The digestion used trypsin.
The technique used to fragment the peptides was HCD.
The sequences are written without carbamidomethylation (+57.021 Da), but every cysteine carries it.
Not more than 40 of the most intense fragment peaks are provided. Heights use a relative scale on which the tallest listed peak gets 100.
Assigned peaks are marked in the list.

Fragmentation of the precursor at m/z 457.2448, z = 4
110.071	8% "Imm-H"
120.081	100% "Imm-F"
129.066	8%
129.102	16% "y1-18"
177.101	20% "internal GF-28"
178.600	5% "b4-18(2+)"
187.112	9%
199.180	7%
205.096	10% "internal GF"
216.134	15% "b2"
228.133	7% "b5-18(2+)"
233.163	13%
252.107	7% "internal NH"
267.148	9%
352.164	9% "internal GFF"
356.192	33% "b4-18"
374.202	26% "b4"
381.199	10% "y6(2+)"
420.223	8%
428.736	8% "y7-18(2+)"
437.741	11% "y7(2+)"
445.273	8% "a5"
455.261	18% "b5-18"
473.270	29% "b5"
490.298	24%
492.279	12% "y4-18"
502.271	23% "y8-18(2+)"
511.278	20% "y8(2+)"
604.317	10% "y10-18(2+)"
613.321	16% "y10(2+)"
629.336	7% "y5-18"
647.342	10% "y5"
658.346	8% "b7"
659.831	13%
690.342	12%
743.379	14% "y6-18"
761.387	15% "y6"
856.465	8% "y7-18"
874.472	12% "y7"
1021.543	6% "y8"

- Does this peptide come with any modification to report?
  No reportable modification.

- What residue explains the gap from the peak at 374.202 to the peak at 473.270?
  Here the gap is 99.068, a match for valine (V) with its residue mass of 99.068.

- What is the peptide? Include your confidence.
  KSASVQGFFLNHYLSK
Match confidence: high

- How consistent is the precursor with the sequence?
  m/z calculated: 457.2453. Resulting error: -1.2 ppm.

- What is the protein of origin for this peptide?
  Prostaglandin reductase 3 (PTGR3, Q8N4Q0), residues 296 to 311.

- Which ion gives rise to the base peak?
  m/z 120.081, ion Imm-F, the immonium ion of phenylalanine.

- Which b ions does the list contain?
  b2, b4, b5 and b7.